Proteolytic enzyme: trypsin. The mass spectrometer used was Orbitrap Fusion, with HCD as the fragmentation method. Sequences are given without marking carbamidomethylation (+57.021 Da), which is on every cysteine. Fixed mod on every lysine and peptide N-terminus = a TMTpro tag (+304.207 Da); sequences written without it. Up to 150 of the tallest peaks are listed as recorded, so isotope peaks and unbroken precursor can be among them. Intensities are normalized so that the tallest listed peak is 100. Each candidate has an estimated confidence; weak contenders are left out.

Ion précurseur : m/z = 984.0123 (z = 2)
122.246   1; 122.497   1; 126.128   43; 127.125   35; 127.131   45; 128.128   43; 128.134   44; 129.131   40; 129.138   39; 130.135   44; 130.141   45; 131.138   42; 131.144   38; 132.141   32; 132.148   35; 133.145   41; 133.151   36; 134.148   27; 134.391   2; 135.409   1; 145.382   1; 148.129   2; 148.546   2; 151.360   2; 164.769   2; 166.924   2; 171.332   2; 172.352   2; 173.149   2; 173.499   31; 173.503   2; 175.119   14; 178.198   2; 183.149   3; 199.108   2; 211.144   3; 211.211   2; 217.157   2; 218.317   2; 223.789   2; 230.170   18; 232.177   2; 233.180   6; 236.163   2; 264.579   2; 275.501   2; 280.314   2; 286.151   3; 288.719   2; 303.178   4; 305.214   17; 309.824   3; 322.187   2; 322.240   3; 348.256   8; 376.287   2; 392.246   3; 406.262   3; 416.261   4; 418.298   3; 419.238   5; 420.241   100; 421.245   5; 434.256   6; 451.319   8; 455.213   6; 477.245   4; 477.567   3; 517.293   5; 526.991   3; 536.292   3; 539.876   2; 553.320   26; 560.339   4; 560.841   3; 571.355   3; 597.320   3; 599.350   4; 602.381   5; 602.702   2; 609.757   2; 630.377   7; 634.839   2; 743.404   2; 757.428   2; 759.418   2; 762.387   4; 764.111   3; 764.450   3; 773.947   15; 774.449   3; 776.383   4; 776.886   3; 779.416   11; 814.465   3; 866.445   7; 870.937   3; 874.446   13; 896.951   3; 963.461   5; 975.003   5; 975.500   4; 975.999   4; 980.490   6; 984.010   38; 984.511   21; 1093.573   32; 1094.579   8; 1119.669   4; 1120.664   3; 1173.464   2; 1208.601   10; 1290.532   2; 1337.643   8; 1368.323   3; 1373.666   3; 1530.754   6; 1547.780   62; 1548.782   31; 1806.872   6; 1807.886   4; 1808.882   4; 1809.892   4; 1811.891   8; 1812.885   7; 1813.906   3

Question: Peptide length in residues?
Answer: Residues: 14.

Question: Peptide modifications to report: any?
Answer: No, none.

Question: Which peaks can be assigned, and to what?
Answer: 126.128 tag reporter; 127.125 tag reporter; 127.131 tag reporter; 128.128 tag reporter; 128.134 tag reporter; 129.131 tag reporter; 129.138 tag reporter; 130.135 tag reporter; 130.141 tag reporter; 131.138 tag reporter; 131.144 tag reporter; 132.141 tag reporter; 132.148 tag reporter; 133.145 tag reporter; 133.151 tag reporter; 134.148 tag reporter; 175.119 y1; 183.149 internal PI-CO; 211.144 internal PI; 286.151 y2-NH3; 303.178 y2; 305.214 whole tag; 392.246 a1; 416.261 y3; 420.241 b1; 421.245 b1 isotope; 455.213 internal PIED; 477.245 internal PEHI; 517.293 b2; 536.292 y4-NH3; 553.320 y4; 602.381 a3; 630.377 b3; 759.418 b4; 762.387 y6-NH3; 776.383 b11 2+; 776.886 b11 2+ isotope; 779.416 y6; 866.445 y7; 874.446 b5; 896.951 b13 2+; 963.461 y8-NH3; 975.003 prec-H2O 2+; 975.500 prec-H2O 2+ isotope; 975.999 prec-H2O 2+ 2nd isotope; 980.490 y8; 984.010 prec 2+; 984.511 prec 2+ isotope; 1093.573 y9; 1094.579 y9 isotope; 1208.601 y10; 1337.643 y11; 1530.754 y13-NH3; 1547.780 y13; 1548.782 y13 isotope

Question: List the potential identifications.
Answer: DPIEDINSPEHIQR
Assignment confidence: firm
Not ruled out: n/a